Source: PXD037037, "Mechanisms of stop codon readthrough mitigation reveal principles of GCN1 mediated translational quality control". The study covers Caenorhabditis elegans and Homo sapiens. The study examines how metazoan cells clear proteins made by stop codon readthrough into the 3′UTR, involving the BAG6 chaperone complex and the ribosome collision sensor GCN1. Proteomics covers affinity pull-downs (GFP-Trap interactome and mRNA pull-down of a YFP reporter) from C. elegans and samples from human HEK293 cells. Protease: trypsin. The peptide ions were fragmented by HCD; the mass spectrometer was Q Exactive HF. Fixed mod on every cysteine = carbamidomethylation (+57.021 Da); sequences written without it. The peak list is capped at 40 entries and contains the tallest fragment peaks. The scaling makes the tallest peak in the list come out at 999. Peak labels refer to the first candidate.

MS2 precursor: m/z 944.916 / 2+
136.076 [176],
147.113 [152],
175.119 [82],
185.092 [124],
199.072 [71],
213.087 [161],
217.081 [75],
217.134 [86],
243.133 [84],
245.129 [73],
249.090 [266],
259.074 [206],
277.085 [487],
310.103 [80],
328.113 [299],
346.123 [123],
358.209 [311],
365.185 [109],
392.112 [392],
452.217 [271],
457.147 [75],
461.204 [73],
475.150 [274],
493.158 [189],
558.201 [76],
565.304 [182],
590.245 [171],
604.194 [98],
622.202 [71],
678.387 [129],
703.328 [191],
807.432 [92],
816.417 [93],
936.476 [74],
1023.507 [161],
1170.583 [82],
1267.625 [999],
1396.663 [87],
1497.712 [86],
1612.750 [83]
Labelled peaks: y_11+ 1267.625, b_2+ 277.085, b_3+ 392.112, b_3-CH4SO+ 328.113, b_4-H2O+ 475.150, y_4+ 452.217, a_2+ 249.090, b_2-H2O+ 259.074, int PFSEEL 703.328, b_4+ 493.158, y_5+ 565.304, int PFSEE 590.245, b_2-CH4SO+ 213.087, y_9+ 1023.507, y_1+ 147.113, y_6+ 678.387, int EDT 346.123, y_3+ 365.185, b_5-H2O+ 604.194, y_7+ 807.432, y_12+ 1396.663, y_13+ 1497.712, int PF-CO 217.134, int EL 243.133, y_14+ 1612.750, y_10+ 1170.583, b_5-CH4SO+ 558.201, int DT 217.081, y_8+ 936.476, int EPFS 461.204, int PF 245.129, int DT-H2O 199.072, b_5+ 622.202
Proposed peptide: M[+15.9949]EDTEPFSEELLSSMK
Assignment confidence: 0.99
Competing matches: none
Mods: oxidation on M1 | Calculated mass: 1887.8118 Da | Share of listed intensity explained: 86% | Bond coverage: 13 of 15 | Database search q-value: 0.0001 | Protein: Guanine nucleotide-binding protein G(o) subunit alpha (goa-1, P51875) | Residues: 114-129 | Measured neutral mass: 1887.817 Da | Order not fixed by the main ion series: M1-E2, S14-M15